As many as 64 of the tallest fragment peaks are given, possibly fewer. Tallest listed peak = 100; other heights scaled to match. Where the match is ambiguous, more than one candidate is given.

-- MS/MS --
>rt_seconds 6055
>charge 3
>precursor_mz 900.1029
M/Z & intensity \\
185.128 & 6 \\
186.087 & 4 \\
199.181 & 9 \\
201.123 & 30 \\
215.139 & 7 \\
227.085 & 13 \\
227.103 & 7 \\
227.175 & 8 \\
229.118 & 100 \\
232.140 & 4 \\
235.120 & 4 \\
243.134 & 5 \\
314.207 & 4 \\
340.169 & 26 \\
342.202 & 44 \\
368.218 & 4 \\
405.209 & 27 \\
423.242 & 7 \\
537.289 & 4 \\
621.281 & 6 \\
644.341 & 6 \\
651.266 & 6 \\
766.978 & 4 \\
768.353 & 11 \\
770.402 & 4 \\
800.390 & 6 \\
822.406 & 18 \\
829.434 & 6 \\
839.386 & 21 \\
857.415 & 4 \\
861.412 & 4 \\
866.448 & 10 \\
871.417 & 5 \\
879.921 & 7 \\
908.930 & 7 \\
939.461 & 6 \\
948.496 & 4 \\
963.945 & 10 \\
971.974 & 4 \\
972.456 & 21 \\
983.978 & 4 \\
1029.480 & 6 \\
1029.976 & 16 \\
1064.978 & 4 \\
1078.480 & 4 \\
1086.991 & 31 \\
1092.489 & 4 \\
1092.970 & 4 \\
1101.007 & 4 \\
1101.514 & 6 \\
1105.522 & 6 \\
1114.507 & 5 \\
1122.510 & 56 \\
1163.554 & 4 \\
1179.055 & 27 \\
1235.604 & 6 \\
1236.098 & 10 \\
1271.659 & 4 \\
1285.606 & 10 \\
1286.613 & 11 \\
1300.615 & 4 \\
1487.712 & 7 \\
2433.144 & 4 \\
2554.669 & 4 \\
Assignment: VEIIANDQGN(deam)RTTPSYVAFTDTER (low) / VEILANDQGN(deam)RTTPSYVAFTDTER (low)
Precursor neutral mass: 2697.287 Da
Ions assigned (best match):
- internal IA, 185.128
- internal AN, 186.087
- internal II-CO, 199.181
- a2, 201.123
- internal EI-CO, 215.139
- internal II, 227.175
- b2, 229.118
- internal EI, 243.134
- a3, 314.207
- b3, 342.202
- y3, 405.209
- y5, 621.281
- y6, 768.353
- y14++, 822.406
- y7, 839.386
- y15-NH3++, 871.417
- y15++, 879.921
- y17-NH3++, 963.945
- y17++, 972.456
- y18++, 1029.976
- y19-NH3++, 1078.480
- y19++, 1086.991
- y9, 1101.514
- y20++, 1122.510
- y21++, 1179.055
- y22++, 1235.604
- y22++ isotope, 1236.098
- y11, 1285.606
- y11 isotope, 1286.613
- y13, 1487.712

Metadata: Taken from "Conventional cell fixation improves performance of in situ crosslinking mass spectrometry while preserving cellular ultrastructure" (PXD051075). Species listed for the study: Escherichia coli and Homo sapiens. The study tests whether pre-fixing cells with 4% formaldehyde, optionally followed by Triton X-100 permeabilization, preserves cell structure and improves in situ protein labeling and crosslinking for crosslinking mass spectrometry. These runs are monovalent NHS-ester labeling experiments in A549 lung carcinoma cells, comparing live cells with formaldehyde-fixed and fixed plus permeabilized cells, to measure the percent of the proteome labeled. The sample: strain: A549; material: cells; treatment: 4% formaldehyde fixation + 0.1% Triton X-100 permeabilization; dose: 1 mM labeling reagent; time: 30 min labeling; medium: Ham's F-12K with 10% FBS. The proteins had been digested by trypsin. MS instrument: Orbitrap Eclipse | fragmentation: HCD.